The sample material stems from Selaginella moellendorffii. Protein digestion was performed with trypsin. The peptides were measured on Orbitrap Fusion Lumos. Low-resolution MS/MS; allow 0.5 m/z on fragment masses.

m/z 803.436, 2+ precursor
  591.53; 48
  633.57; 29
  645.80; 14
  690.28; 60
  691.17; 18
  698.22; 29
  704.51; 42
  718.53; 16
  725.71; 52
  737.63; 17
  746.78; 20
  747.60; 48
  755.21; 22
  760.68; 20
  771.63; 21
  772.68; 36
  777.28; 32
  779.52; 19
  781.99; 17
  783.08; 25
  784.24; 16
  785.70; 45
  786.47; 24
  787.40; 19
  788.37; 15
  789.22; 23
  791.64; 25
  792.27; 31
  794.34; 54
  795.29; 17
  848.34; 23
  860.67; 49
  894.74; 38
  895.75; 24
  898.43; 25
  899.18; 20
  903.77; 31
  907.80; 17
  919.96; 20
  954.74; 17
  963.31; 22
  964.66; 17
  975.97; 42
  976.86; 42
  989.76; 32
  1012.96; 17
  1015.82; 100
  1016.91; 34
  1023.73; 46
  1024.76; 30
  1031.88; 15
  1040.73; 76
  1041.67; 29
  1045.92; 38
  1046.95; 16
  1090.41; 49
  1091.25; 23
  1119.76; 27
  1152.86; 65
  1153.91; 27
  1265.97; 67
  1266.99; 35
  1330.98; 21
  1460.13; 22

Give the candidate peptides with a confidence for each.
{"GVAILEEFRPAFEK": "very high, 99%"}

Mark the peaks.
591.53: y5, 633.57: y10++, 690.28: y11++, 725.71: y12++, 747.60: y6, 794.34: parent-H2O++, 894.74: y7, 895.75: y7 isotope, 1015.82: b9, 1016.91: b9 isotope, 1023.73: y8, 1024.76: y8 isotope, 1152.86: y9, 1153.91: y9 isotope, 1265.97: y10, 1266.99: y10 isotope, 1330.98: b12, 1460.13: b13

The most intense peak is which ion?
m/z: 1015.82 | Ion: b9 | Description: the first 9 residues (GVAILEEFR), charge 1+

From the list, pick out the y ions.
y5, y6, y7, y8, y9, y10, y11 and y12.

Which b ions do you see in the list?
b9, b12 and b13.